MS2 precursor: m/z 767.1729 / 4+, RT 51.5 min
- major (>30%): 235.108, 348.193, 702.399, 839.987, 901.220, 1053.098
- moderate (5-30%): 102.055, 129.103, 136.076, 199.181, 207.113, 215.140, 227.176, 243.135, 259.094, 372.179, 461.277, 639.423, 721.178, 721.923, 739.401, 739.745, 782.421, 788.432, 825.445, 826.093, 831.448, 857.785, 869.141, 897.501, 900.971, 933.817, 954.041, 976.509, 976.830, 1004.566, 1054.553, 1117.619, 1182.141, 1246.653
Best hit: YAILIEEEPTLDHVLSLNIESILERR (0.90)
Molecular formula: C137H225N35O44
Error: +5.9 ppm
Share of listed intensity explained: 72%
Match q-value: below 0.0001
Protein's organism: Methanococcus maripaludis
Stretches of unproven order: Y1-A2, H13-V14, L15-R26
Identified fragments: immonium E 102.055, immonium Y 136.076, int. IL-CO 199.181, a2 207.113, int. TL 215.140, int. IL 227.176, b2 235.108, int. IE 243.135, int. EE 259.094, b3 348.193, int. IEE 372.179, b4 461.277, y18 3+ 702.399, y12 2+ 721.923, y20 3+ 788.432, y21 3+ 831.448, y14 2+ 839.987, y22 3+ 869.141, y15 2+ 897.501, y16 2+ 954.041, y17 2+ 1004.566, y18 2+ 1053.098, y19 2+ 1117.619, y20 2+ 1182.141, y21 2+ 1246.653

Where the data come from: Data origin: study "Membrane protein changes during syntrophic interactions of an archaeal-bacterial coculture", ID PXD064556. Species in the dataset: Nitratidesulfovibrio vulgaris str. Hildenborough and Methanococcus maripaludis S2. Experimental condition: treatment: monoculture; material: whole cells; medium: CCMA medium, anaerobic, 37 °C; time: stationary phase. The digestion used trypsin. MS2 spectra: HCD, acquired on Orbitrap Exploris 480.